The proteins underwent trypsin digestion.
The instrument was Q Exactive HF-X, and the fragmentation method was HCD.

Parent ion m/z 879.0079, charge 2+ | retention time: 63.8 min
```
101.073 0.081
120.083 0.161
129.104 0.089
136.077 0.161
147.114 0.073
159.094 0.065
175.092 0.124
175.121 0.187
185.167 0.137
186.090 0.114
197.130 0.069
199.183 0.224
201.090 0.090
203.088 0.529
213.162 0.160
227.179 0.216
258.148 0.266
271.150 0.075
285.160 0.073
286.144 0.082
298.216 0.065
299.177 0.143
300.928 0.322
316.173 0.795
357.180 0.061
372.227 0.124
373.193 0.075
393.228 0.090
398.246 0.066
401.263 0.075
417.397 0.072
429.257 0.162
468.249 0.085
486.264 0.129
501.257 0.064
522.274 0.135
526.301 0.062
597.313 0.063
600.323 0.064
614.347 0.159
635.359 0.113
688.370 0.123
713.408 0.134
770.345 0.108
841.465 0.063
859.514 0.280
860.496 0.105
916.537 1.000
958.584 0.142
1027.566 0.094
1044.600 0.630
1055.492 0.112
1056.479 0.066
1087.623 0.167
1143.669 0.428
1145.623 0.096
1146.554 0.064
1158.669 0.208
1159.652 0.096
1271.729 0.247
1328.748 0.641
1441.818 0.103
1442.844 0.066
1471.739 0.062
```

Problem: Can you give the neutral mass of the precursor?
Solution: A neutral mass of 1756.001 Da follows from (m/z − 1.00728) × 2.

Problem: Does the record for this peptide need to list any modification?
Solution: No modifications to list.

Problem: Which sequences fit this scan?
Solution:
1. MALLGQVQPALIEAFR | high, 99%

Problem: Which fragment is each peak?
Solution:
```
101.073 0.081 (imm(Q))
120.083 0.161 (imm(F))
129.104 0.089 (?)
136.077 0.161 (?)
147.114 0.073 (?)
159.094 0.065 (?)
175.092 0.124 (a(2))
175.121 0.187 (y(1))
185.167 0.137 (?)
186.090 0.114 (internal GQ)
197.130 0.069 (?)
199.183 0.224 (internal LL-28)
201.090 0.090 (?)
203.088 0.529 (b(2))
213.162 0.160 (?)
227.179 0.216 (internal LL)
258.148 0.266 (?)
271.150 0.075 (?)
285.160 0.073 (internal GQV)
286.144 0.082 (?)
298.216 0.065 (internal ALL)
299.177 0.143 (internal LGQ)
300.928 0.322 (?)
316.173 0.795 (b(3))
357.180 0.061 (?)
372.227 0.124 (?)
373.193 0.075 (?)
393.228 0.090 (y(3))
398.246 0.066 (internal LGQV)
401.263 0.075 (a(4))
417.397 0.072 (?)
429.257 0.162 (b(4))
468.249 0.085 (?)
486.264 0.129 (?)
501.257 0.064 (?)
522.274 0.135 (y(4))
526.301 0.062 (?)
597.313 0.063 (b(6)-17)
600.323 0.064 (?)
614.347 0.159 (b(6))
635.359 0.113 (y(5))
688.370 0.123 (?)
713.408 0.134 (b(7))
770.345 0.108 (?)
841.465 0.063 (b(8))
859.514 0.280 (?)
860.496 0.105 (?)
916.537 1.000 (y(8))
958.584 0.142 (?)
1027.566 0.094 (y(9)-17)
1044.600 0.630 (y(9))
1055.492 0.112 (?)
1056.479 0.066 (?)
1087.623 0.167 (?)
1143.669 0.428 (y(10))
1145.623 0.096 (?)
1146.554 0.064 (?)
1158.669 0.208 (?)
1159.652 0.096 (?)
1271.729 0.247 (y(11))
1328.748 0.641 (y(12))
1441.818 0.103 (?)
1442.844 0.066 (?)
1471.739 0.062 (?)
```
Looks chimeric with: EALTALAEVGVTNLSLR [z=2] - 201.090 [b(2)], 486.264 [b(5)], 859.514 [y(8)], 958.584 [y(9)], 1087.623 [y(10)], 1158.669 [y(11)]